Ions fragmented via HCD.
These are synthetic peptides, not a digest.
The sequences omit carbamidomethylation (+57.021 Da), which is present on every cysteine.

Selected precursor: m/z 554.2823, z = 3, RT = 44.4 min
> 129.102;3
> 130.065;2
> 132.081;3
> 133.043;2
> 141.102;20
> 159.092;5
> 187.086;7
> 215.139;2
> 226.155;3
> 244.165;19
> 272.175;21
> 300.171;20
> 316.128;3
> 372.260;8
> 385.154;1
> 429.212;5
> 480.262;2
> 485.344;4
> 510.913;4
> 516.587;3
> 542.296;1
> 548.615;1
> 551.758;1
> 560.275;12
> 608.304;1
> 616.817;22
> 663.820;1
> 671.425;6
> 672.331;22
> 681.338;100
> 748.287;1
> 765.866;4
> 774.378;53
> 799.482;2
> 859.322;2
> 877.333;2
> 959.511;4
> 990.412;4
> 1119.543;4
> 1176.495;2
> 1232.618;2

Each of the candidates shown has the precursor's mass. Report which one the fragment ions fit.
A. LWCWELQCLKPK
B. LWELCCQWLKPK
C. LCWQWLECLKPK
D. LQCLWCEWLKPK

Answer: B

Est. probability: 99%
Explained peaks: 681.338 y10^2; 774.378 y11^2; 616.817 y9^2; 672.331 y10-H2O^2; 272.175 a2; 300.171 b2; 244.165 y2; 560.275 y8^2; 372.260 y3; 671.425 y5; 159.092 Imm-W; 429.212 b3; 485.344 y4; 765.866 y11-NH3^2; 959.511 y7; 1119.543 y8; 990.412 b7; 129.102 y1-H2O; 316.128 int. WE; 516.587 y11^3; 226.155 y2-H2O; 799.482 y6; 133.043 Imm-C(cam); 1176.495 b8; 480.262 y7^2; 1232.618 y9; 551.758 y8-NH3^2; 542.296 b4; 608.304 y9-NH3^2